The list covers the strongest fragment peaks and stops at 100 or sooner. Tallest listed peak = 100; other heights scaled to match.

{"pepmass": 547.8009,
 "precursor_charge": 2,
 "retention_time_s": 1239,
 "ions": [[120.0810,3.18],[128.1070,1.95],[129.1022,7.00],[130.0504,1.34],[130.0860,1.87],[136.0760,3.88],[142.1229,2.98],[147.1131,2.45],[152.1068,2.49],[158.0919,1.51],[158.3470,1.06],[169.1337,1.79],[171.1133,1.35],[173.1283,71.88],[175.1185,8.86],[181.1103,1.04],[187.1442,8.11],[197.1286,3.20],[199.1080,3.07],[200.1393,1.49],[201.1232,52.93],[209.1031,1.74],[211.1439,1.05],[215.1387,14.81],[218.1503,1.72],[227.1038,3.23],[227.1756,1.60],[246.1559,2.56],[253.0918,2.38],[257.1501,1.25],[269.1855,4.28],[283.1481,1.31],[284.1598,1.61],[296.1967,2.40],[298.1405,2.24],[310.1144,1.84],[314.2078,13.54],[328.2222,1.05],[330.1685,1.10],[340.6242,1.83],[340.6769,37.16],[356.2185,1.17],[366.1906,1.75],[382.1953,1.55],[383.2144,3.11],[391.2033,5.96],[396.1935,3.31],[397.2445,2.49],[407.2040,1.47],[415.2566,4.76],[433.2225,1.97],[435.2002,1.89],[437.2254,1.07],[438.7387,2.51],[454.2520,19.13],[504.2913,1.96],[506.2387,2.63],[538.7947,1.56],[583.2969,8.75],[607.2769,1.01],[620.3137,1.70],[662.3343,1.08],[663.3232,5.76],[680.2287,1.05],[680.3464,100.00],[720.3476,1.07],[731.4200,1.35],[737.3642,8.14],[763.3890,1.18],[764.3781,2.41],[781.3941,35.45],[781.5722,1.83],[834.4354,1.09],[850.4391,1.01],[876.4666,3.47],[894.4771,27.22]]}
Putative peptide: SLLTPEAHAR
Probability: 0.99
Modified residues: none
Elemental formula: C47H79N15O15
Precursor error: -0.7 ppm
Intensity explained: 85%
Bond coverage: 8 of 9
Assignments: 158.0919 (y1-NH3); 171.1133 (internal-TP-CO); 173.1283 (a2); 175.1185 (y1); 181.1103 (internal-AH-CO); 187.1442 (internal-LT-CO); 197.1286 (internal-LT-H2O); 199.1080 (internal-TP); 201.1232 (b2); 209.1031 (internal-AH); 215.1387 (internal-LT); 227.1038 (internal-PE); 227.1756 (internal-LL); 246.1559 (y2); 283.1481 (y5-H2O^2); 296.1967 (b3-H2O); 298.1405 (internal-PEA); 314.2078 (b3); 328.2222 (internal-LLT); 340.6769 (y6^2); 366.1906 (y3-NH3); 382.1953 (y7-H2O^2); 383.2144 (y3); 391.2033 (y7^2); 397.2445 (b4-H2O); 415.2566 (b4); 435.2002 (internal-PEAH); 437.2254 (y4-NH3); 438.7387 (y8-H2O^2); 454.2520 (y4); 506.2387 (internal-PEAHA); 538.7947 (parent-H2O^2); 583.2969 (y5); 662.3343 (y6-H2O); 663.3232 (y6-NH3); 680.3464 (y6); 763.3890 (y7-H2O); 781.3941 (y7); 876.4666 (y8-H2O); 894.4771 (y8)

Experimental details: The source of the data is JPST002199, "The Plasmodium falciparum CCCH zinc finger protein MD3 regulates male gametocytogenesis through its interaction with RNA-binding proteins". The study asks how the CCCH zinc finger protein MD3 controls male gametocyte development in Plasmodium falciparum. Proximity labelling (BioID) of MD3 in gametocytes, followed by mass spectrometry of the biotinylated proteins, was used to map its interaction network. Conditions of this sample: organism: Plasmodium falciparum. The enzyme used for digestion was trypsin. The spectra were recorded with HCD fragmentation.